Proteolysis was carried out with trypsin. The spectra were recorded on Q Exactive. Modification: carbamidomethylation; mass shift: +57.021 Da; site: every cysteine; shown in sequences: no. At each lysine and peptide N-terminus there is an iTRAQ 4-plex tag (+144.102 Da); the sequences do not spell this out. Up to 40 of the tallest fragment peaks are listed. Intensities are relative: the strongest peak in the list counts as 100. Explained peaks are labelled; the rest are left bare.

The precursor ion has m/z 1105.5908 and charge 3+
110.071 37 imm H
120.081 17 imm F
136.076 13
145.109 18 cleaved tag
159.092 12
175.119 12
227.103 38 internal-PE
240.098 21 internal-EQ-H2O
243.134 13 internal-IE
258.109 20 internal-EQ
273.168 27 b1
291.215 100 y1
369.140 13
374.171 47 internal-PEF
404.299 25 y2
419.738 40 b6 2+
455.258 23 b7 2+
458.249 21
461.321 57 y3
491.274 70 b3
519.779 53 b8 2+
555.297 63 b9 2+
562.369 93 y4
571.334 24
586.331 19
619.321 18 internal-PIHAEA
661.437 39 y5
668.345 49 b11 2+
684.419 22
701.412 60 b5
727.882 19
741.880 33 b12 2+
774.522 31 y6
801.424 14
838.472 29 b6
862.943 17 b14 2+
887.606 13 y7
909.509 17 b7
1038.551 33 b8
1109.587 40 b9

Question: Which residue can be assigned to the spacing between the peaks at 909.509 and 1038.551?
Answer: The interval measures 129.042 and matches glutamate (E), residue mass 129.043.

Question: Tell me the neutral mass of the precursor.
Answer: Neutral mass: 3313.751 Da; formula: (m/z − 1.00728) × 3.

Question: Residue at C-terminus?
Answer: K = lysine.

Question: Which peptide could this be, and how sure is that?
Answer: QFAPIHAEAPEFIEMSVEQEILVTGIK
ID confidence: firm

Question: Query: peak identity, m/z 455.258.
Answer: The ion at m/z 455.258 is b7 2+, corresponding to the first 7 residues (QFAPIHA), charge 2+.

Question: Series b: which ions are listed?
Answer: b1, b3, b5, b6, b7, b8, b9, b11, b12 and b14.

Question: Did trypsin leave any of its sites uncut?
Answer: No missed cleavages.

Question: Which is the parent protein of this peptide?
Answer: ATP synthase F(1) complex catalytic subunit beta, mitochondrial (Atp5f1b, P56480), residues 162 to 188.